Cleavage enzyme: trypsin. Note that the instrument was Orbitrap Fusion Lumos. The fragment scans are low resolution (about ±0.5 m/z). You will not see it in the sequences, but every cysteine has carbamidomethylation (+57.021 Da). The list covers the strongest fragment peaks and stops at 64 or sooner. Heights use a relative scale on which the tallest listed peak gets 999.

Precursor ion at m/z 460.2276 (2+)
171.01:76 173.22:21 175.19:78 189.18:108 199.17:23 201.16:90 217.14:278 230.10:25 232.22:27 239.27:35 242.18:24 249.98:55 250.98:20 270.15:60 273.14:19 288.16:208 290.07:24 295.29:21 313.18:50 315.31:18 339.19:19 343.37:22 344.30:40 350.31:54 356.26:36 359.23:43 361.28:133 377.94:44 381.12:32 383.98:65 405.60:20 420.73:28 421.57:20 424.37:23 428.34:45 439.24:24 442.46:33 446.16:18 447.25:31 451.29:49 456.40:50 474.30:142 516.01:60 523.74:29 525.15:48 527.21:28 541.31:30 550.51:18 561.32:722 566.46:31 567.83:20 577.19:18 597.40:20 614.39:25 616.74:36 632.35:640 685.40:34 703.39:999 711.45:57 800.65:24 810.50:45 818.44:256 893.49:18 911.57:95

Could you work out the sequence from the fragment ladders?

The neutral mass of the precursor (m/z 460.2276, 2+) is 918.441 Da.

Beginning at water plus a proton (19.018), read the y ions from the C-terminus:
y1 175.19: +156.17 = R
y(n) 361.28: +186.09 = a gap that fits W, or A + D, or E + G, or S + V (order open)
y(n) 474.30: +113.02 = L/I
y(n) 561.32: +87.02 = S
y(n) 632.35: +71.03 = A
y(n) 703.39: +71.04 = A
y(n) 818.44: +115.05 = D
Difference between MH+ and the last y ion: 101.01 = T

b series (read from the N-terminus; start 1.007, a proton):
b2 217.14: +216.13 = a gap that fits D + T, or E + S (order open)
b3 288.16: +71.02 = A
b4 359.23: +71.07 = A
b5 446.16: +86.93 = S

The steps fix TDAASL{186.09}R, where a mass stands for residues that they leave open. L = Leu or Ile.

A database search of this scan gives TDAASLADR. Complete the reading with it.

186.09: AD, 186.064 by calculation
Calculated mass 918.441 Da; observed 918.441 Da.

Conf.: 0.99
Explained peaks:
  703.39 y_7
  561.32 y_5
  632.35 y_6
  217.14 b_2
  818.44 y_8
  288.16 b_3
  474.30 y_4
  361.28 y_3
  189.18 a_2
  175.19 y_1
  270.15 b_3-H2O
  359.23 b_4
  685.40 y_7-H2O
  541.31 b_6-H2O
  614.39 y_6-H2O
  199.17 b_2-H2O
  273.14 y_2-NH3
  446.16 b_5